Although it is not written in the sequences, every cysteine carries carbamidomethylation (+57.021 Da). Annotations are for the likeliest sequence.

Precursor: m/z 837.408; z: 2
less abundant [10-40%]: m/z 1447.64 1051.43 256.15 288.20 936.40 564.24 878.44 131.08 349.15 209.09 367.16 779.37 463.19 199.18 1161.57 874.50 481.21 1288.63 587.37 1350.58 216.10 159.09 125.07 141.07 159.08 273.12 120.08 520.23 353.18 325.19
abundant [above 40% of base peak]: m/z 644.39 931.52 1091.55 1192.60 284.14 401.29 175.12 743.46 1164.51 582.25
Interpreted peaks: 520.23 -> y4, 936.40 -> y8, 1051.43 -> y9 +D, 1164.51 -> y10 +L, 1447.64 -> y12 +PW, 199.18 -> a2, 159.09 -> immonium W
Proposed sequence: LLPWLDGMLDEDEK
Est. probability: 90%
Mods: none
Calculated monoisotopic mass: 1672.8018 Da
Explained intensity: 16%
Backbone bonds with an ion: 5 of 13
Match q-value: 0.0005
Source protein: Fructose-bisphosphate aldolase (SMACR_08213, A0A8S8ZDL3)
Residues: 118-131
Residues whose order the peaks leave open: P3-W4, G7-D10, E11-K14

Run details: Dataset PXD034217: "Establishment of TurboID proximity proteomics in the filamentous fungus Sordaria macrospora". Species of origin: Sordaria macrospora. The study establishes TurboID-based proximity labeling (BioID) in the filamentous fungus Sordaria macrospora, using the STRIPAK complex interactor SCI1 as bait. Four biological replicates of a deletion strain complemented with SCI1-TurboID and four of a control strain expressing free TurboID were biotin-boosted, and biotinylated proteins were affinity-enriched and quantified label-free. The sample: material: mycelium; medium: Sordaria Westergaard's medium with 50 nM biotin and 40 mg/L arginine; time: 4 days growth; treatment: biotin boost 10 µM, 30 min; extract: biotin affinity purification (Strep-Tactin). Cleaved with trypsin. The data come from Q Exactive HF. Where isotope peaks gave a fragment's charge, it was converted to its singly charged m/z.